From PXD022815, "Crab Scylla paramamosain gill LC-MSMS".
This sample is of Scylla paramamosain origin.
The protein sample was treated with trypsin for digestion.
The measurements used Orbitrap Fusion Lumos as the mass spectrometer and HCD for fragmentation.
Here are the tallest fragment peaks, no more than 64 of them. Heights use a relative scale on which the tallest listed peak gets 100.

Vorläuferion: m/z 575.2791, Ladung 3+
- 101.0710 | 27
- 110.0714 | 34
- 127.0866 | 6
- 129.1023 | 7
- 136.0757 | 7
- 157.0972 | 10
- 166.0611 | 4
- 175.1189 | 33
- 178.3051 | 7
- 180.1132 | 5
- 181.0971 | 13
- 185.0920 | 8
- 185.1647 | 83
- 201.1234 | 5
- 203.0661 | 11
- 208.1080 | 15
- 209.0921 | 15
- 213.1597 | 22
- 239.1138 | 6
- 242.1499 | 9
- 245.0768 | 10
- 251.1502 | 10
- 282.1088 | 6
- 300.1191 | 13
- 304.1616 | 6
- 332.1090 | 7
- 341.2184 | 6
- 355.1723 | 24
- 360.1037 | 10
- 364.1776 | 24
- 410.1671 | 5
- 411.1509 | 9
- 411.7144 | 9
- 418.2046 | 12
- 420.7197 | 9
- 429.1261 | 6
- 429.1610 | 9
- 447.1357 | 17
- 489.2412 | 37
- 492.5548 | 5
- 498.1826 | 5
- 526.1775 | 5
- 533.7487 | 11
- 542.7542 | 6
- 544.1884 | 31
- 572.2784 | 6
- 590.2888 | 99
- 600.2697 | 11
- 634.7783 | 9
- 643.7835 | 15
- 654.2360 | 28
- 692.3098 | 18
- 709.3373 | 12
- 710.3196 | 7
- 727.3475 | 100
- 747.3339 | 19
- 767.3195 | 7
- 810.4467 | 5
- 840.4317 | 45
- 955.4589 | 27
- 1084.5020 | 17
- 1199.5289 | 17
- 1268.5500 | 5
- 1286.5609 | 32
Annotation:
  175.1189 y1 +R
  304.1616 y2 +E
  418.2046 y3 +N
  489.2412 y4 +A
  590.2888 y5 +T
  727.3475 y6 +H
  364.1776 y6^2
  840.4317 y7 +I
  420.7197 y7^2
  955.4589 y8 +D
  1084.5020 y9 +E
  542.7542 y9^2
  1199.5289 y10 +D
  600.2697 y10^2
  1286.5609 y11 +S
  643.7835 y11^2
  692.3098 y12^2 +P
  213.1597 b2 +VI
  341.2184 b3 +Q
  572.2784 y5-H2O
  709.3373 y6-H2O
  710.3196 y6-NH3
  355.1723 y6-H2O^2
  411.7144 y7-H2O^2
  533.7487 y9-H2O^2
  1268.5500 y11-H2O
  634.7783 y11-H2O^2
  747.3339 y13-H2O^2
  185.1647 a2
  157.0972 PS-CO internal
  185.0920 PS internal
  203.0661 SD internal
  239.1138 HT internal
  242.1499 IQ internal
  245.0768 DE internal
  251.1502 IH internal
  282.1088 PSD-H2O internal
  300.1191 PSD internal
  332.1090 SDE internal
  360.1037 DED internal
  429.1610 PSDE internal
  447.1357 SDED internal
  544.1884 PSDED internal
  101.0710 Imm-Q
  110.0714 Imm-H
Rank 1: VIQPSDEDIHTANER (near certain, 99%)
Mods: none
Precursor mass error: -1.1 ppm
Share of listed intensity explained: 85%
Backbone bonds with an ion: 13 of 14
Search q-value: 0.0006
Source protein: Argininosuccinate lyase (O3P69_008110, A0AAW0T088)
Protein positions: 86-100
Species: Scylla paramamosain
Neutral mass: 1722.815 Da
Cleavage: one end was not made by the enzyme
Order not fixed by the main ion series: V1-I2